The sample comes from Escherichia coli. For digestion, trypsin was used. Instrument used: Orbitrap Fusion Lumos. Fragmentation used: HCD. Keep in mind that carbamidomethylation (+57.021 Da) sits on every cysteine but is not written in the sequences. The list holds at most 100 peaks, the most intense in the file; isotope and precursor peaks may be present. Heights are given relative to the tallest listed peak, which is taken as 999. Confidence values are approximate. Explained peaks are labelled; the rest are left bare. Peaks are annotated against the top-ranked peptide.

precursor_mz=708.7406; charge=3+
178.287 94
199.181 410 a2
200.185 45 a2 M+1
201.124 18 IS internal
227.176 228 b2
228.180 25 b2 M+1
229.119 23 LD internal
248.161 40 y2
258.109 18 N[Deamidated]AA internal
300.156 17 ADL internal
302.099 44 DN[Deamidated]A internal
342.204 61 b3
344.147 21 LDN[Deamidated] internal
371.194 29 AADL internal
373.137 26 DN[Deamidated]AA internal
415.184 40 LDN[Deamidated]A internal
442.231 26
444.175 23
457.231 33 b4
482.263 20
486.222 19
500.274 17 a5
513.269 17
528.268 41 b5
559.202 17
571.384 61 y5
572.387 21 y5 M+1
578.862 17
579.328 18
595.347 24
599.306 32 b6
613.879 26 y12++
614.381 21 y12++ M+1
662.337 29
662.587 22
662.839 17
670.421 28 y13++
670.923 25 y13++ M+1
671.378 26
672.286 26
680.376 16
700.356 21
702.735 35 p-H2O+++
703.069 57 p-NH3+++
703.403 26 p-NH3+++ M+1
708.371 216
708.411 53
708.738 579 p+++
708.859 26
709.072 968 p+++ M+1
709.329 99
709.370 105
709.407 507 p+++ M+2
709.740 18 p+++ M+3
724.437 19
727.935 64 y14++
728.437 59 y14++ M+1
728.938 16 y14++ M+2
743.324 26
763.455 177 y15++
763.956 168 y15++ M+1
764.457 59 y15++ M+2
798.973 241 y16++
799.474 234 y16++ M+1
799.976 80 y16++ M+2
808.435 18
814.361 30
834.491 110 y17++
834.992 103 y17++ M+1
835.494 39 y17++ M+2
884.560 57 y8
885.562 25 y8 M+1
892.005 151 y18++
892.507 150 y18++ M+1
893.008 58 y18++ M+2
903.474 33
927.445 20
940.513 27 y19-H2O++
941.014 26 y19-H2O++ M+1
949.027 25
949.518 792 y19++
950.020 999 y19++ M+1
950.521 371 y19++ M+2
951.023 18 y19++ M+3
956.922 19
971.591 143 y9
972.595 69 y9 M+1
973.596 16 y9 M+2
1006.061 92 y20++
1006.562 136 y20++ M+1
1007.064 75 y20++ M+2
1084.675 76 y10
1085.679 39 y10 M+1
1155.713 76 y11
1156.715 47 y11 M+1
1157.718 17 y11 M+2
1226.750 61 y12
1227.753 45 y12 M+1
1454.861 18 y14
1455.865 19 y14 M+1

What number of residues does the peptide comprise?
The peptide has 21 residues.

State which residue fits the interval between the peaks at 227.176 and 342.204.
Between the peaks lies a gap of 115.028, matching aspartate (D), for which the residue mass is 115.027.

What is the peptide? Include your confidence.
1. LLDN[Deamidated]AAADLAAISGQKPLITK (confidence 0.99)